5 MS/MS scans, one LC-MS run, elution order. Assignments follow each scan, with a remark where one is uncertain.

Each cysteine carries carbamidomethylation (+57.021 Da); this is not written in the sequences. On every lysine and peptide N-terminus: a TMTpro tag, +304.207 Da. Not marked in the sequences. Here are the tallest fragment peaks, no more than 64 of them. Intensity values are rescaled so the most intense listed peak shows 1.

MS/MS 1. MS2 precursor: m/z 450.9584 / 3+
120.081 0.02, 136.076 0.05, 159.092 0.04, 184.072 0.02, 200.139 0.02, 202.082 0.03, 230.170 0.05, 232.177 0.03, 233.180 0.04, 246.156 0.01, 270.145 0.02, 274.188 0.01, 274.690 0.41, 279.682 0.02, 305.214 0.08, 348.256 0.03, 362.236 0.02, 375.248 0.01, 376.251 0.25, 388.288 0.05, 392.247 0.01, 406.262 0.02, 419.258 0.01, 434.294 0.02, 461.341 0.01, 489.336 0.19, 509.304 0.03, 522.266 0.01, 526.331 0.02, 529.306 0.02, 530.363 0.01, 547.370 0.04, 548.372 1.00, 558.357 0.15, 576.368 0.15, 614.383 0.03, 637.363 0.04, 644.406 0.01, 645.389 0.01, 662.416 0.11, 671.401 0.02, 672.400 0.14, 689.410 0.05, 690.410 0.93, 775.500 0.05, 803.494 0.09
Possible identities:
* ALSNLPK (prob. 0.95)
Matched intensity: 84%; Backbone bonds with an ion: 5 of 6; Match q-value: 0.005; Taxon: Mus musculus
Annotated peaks: y2 +PK = 548.372; y2(2+) = 274.690; y4 +NL = 775.500; b1 +A = 376.251; b2 +L = 489.336; b3 +S = 576.368; b4 +N = 690.410; b5 +L = 803.494; y1-NH3 = 434.294; y2-H2O = 530.363; b3-H2O = 558.357; b4-H2O = 672.400; a1 = 348.256; a2 = 461.341; a4 = 662.416; int. SN-H2O = 184.072; int. SN = 202.082; tag ion = 305.214

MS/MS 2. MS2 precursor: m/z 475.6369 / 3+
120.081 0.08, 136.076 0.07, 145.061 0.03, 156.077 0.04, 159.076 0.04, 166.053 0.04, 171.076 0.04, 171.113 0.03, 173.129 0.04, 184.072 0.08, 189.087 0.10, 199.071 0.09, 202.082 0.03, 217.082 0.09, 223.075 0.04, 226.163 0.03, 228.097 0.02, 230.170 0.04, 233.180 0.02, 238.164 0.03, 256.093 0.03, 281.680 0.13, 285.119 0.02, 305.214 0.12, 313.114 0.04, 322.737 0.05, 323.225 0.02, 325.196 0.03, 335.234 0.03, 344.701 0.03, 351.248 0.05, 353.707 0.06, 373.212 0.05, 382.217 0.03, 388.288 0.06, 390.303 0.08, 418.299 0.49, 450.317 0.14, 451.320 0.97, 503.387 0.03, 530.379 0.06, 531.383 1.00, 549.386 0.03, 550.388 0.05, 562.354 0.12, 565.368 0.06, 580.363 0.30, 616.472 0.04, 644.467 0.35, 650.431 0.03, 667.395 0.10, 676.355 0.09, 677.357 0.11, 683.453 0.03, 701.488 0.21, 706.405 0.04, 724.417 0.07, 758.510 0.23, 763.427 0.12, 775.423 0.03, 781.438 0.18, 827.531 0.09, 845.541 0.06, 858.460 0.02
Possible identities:
* ILLGGSEK (prob. 0.99)
Matched intensity: 78%; Backbone bonds with an ion: 7 of 7; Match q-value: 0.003; Taxon: Mus musculus
Annotated peaks: y1 +K = 451.320; y1(2+) = 226.163; y2 +E = 580.363; y3 +S = 667.395; y4 +G = 724.417; y5 +G = 781.438; b1 +I = 418.299; b2 +L = 531.383; b3 +L = 644.467; b4 +G = 701.488; b5 +G = 758.510; b6 +S = 845.541; y2-H2O = 562.354; y2-H2O(2+) = 281.680; y3-H2O(2+) = 325.196; y4-H2O = 706.405; y4-H2O(2+) = 353.707; y5-H2O = 763.427; y5-H2O(2+) = 382.217; b6-H2O = 827.531; a1 = 390.303; a2 = 503.387; a3 = 616.472; int. GS = 145.061; int. LG = 171.113; int. GGS-H2O = 184.072; int. SE-CO = 189.087; int. SE-H2O = 199.071; int. GGS = 202.082; int. SE = 217.082; tag ion = 305.214

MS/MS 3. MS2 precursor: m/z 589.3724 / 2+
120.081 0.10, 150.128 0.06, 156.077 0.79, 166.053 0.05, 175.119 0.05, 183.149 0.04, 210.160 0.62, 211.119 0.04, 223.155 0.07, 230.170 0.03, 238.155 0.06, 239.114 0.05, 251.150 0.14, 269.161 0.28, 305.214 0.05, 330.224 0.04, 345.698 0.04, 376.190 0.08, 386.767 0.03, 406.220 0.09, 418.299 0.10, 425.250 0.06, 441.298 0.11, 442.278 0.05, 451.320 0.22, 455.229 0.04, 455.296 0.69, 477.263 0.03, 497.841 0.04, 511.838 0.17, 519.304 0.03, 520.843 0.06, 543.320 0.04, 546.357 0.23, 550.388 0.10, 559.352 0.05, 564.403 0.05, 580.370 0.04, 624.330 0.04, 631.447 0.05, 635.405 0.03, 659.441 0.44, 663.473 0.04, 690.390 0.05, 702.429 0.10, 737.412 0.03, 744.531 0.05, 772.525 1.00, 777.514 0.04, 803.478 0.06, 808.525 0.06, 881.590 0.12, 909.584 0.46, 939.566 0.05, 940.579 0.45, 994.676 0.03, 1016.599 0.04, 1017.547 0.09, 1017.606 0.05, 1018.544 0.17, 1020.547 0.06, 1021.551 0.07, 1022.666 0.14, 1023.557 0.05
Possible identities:
* LQILHIH (prob. 0.99)
Matched intensity: 57%; Backbone bonds with an ion: 6 of 6; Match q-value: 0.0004; Taxon: Mus musculus
Annotated peaks: y1 +H = 156.077; y2 +I = 269.161; y3 +H = 406.220; y4 +L = 519.304; b1 +L = 418.299; b2 +Q = 546.357; b3 +I = 659.441; b4 +L = 772.525; b5 +H = 909.584; b5(2+) = 455.296; b6 +I = 1022.666; b6(2+) = 511.838; y2-H2O = 251.150; a3 = 631.447; a4 = 744.531; a5 = 881.590; a6 = 994.676; parent-H2O(2+) = 580.370; tag ion = 305.214

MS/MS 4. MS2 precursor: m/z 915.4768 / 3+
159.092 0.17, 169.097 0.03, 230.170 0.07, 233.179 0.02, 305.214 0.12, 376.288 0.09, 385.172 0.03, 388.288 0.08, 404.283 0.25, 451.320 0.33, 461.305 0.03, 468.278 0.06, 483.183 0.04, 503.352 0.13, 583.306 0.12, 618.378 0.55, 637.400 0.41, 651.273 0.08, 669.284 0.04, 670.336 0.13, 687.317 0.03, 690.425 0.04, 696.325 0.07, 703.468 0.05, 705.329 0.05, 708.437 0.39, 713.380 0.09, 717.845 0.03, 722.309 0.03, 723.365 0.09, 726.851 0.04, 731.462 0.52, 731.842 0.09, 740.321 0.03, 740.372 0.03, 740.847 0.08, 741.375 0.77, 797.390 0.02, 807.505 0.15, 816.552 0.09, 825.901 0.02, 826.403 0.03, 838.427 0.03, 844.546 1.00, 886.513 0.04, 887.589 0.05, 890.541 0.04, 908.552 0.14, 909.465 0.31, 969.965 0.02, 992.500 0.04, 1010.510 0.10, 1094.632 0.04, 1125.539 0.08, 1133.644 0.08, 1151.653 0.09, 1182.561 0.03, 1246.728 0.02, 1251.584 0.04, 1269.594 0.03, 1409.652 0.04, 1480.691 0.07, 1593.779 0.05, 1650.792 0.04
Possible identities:
* YDSAPATDGSGT[Dehydrated]ALGWTVAWK (prob. 0.80)
* YDSAPATDGS[Dehydrated]GTALGWTVAWK (prob. 0.10)
These differ only in where the modification sits.
Taxon: Streptomyces avidinii
Annotated peaks (top candidate): y1 +K = 451.320; y2 +W = 637.400; y3 +A = 708.437; y4 +V = 807.505; y5 +T = 908.552; y6 +W = 1094.632; y7 +G = 1151.653; b1 +Y = 468.278; b2 +D = 583.306; b3 +S = 670.336; b4 +A = 741.375; b5 +P = 838.427; b6 +A = 909.465; b7 +T = 1010.510; b8 +D = 1125.539; b9 +G = 1182.561; b10 +S = 1269.594; b12 +GT[Dehydrated] = 1409.652; b13 +A = 1480.691; b14 +L = 1593.779; b15 +G = 1650.792; y3-H2O = 690.425; y5-H2O = 890.541; y7-H2O = 1133.644; y8-H2O = 1246.728; b4-H2O = 723.365; b7-H2O = 992.500; b10-H2O = 1251.584; a4 = 713.380; int. AP = 169.097; int. PATD = 385.172; W immonium = 159.092; tag ion = 305.214

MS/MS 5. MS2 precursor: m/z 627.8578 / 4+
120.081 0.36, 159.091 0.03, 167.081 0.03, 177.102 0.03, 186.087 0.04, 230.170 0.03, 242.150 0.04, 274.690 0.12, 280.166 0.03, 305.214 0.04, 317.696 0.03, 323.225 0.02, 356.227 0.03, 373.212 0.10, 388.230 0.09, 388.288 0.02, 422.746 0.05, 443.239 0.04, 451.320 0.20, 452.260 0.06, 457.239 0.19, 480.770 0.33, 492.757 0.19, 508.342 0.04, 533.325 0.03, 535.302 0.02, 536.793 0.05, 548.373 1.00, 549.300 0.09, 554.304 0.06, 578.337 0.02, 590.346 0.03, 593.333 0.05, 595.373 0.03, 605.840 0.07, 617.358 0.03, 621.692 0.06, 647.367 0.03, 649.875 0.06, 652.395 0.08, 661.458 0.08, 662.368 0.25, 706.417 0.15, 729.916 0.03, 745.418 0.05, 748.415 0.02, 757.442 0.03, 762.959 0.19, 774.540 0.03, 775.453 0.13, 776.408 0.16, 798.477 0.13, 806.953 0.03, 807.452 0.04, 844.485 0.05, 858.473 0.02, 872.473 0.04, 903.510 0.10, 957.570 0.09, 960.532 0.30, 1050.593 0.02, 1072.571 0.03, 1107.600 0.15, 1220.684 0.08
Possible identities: unidentified

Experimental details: Organism: Mus musculus. Sample details: extract: streptavidin-enriched biotinylated proteins; fraction: fraction 9. The proteins were cleaved with trypsin. Fragmentation mode: HCD.